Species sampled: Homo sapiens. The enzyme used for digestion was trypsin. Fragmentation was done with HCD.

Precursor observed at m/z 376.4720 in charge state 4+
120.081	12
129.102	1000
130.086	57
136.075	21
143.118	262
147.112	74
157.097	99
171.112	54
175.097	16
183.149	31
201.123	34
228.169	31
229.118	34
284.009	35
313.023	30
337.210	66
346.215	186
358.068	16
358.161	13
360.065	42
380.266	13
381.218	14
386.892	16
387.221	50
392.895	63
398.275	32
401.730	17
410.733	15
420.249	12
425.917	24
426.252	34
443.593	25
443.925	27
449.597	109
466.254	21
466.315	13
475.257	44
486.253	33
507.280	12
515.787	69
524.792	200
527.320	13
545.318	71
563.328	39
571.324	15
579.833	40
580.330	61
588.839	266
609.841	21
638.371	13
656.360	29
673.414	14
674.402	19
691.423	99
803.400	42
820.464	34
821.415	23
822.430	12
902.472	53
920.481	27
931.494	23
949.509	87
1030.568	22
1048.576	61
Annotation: 129.102 [a2], 130.086 [y1-NH3], 136.075 [immonium Y], 143.118 [int. VA-CO], 147.112 [y1], 157.097 [b2], 171.112 [int. VA], 201.123 [int. VE-CO], 228.169 [int. VK], 229.118 [int. VE], 346.215 [y5++], 358.161 [int. VEE], 392.895 [y9+++], 398.275 [int. VAVK], 401.730 [y6-H2O++], 410.733 [y6++], 425.917 [y10+++], 426.252 [y10+++ isotope], 449.597 [y11+++], 466.254 [y7-H2O++], 475.257 [y7++], 486.253 [int. KVEE], 515.787 [y8-H2O++], 524.792 [y8++], 545.318 [int. PRYK], 579.833 [y9-H2O++], 580.330 [y9-NH3++], 588.839 [y9++], 638.371 [y10++], 674.402 [y5-NH3], 691.423 [y5], 820.464 [y6], 931.494 [y7-H2O], 949.509 [y7], 1030.568 [y8-H2O], 1048.576 [y8]
Likeliest peptide: GVAVKVEEPRYKK
Probability: 0.99
Mods: none
Chemical formula: C68H115N19O19
Calculated monoisotopic mass: 1501.8617 Da
Share of listed intensity explained: 82%
Source protein: ADP-ribose glycohydrolase MACROD1 (MACROD1, Q9BQ69)
Protein positions: 134-146
Measured neutral mass: 1501.859 Da
Order taken from the database: G1-V2, P9-K12